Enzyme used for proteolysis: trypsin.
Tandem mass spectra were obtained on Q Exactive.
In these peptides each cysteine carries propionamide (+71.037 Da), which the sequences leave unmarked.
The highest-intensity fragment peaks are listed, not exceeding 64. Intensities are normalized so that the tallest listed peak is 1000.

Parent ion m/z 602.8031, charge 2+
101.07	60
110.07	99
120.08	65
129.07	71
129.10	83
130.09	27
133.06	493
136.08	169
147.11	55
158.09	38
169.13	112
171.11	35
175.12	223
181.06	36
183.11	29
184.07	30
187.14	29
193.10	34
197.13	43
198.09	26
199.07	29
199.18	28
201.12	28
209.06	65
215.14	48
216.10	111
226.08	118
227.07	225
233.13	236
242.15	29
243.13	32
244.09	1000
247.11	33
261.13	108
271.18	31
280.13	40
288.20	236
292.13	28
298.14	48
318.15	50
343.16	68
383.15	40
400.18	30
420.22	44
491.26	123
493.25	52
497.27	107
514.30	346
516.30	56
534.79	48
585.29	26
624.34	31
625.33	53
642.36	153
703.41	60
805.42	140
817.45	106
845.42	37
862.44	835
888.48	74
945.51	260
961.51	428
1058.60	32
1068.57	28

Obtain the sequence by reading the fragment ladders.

The precursor at m/z 602.8031, charge 2+, has a neutral mass of 1203.592 Da.

y fragments, read from the C-terminus, starting with one water and one proton (19.018):
y1 175.12: +156.10 = R
y2 288.20: +113.08 = L/I
y4 514.30: +226.10 = a gap consistent with E + P
y5 642.36: +128.06 = Q
y6 805.42: +163.06 = Y
y7 862.44: +57.02 = G
y8 961.51: +99.07 = V
Delta mass, final y ion to intact peptide (MH+): 243.09 = a gap consistent with D + Q, or E + N, or G + W

The b series goes from the N-terminus, and its starting value is a proton (1.007):
b2 244.09: +243.08 = a gap consistent with D + Q, or E + N, or G + W
b3 343.16: +99.07 = V

Combined: <gap 243.08>VGYQ<gap 226.10>LR. These steps give only the mass of each gap. Each L may be isoleucine.

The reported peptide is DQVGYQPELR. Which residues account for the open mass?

- DQ: calculated 243.086, observed 243.08
- PE: calculated 226.095, observed 226.10
Whole peptide: calculated 1203.588 Da, measured 1203.592.

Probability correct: 99%
Marked peaks:
b2 244.09
y7 862.44
y8 961.51
y4 514.30
y2 288.20
b2-NH3 227.07
y1 175.12
Y immonium 136.08
y5 642.36
y6 805.42
b2-H2O 226.08
a2 216.10
y4-NH3 497.27
b3 343.16
Q immonium 101.07
y5-NH3 625.33
int(EL-CO) 215.14
b4-NH3 383.15
y1-NH3 158.09
y7-NH3 845.42
int(EL) 243.13
y5-H2O 624.34
y2-NH3 271.18
int(YQ) 292.13
Probable co-eluting peptide: M(ox)LGANVIATSGR, 2+, precursor 603.32. Ions: b2 261.13, b3 318.15, y5 491.26, y7 703.41, y8 817.45, y10 945.51, y11 1058.60